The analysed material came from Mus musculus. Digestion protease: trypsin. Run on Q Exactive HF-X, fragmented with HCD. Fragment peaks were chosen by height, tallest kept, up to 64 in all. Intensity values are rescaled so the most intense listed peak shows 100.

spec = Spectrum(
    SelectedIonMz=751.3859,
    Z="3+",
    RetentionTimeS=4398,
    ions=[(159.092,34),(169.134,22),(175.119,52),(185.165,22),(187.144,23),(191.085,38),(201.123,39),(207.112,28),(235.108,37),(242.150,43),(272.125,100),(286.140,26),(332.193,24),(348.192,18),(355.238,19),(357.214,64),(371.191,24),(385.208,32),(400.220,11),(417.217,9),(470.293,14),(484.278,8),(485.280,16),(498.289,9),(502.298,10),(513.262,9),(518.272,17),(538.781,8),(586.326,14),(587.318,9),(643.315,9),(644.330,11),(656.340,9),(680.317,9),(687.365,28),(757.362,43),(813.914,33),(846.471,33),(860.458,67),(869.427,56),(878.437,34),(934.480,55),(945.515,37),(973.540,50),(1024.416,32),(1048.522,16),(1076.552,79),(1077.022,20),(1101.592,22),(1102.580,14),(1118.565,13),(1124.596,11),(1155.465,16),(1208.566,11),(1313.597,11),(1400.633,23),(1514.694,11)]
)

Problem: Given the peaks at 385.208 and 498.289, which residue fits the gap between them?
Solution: The match is leucine or isoleucine (L/I): gap 113.081, residue mass 113.084.

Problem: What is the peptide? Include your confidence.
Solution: VGDIIQIISKDDHNWWQGK
Match probability: 0.99
Not ruled out: nothing close

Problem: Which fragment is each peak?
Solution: 159.09 imm. W, 272.13 b3+, 286.14 int(GDI), 332.19 y3+, 357.21 a4+, 385.21 b4+, 498.29 b5+, 518.27 y4+, 757.36 y12++, 813.91 y13++, 869.43 y14-NH3++, 934.48 y15++, 1048.52 y17++, 1077.02 y18++, 1313.60 y10+, 1400.63 y11+

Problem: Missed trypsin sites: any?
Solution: Number missed: 1, directly after K10.

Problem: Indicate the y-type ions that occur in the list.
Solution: y3, y4, y10, y11, y12, y13, y15, y17 and y18.

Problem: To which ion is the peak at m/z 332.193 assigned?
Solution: That's y3+ at m/z 332.193, in other words the last 3 residues (QGK), charge 1+.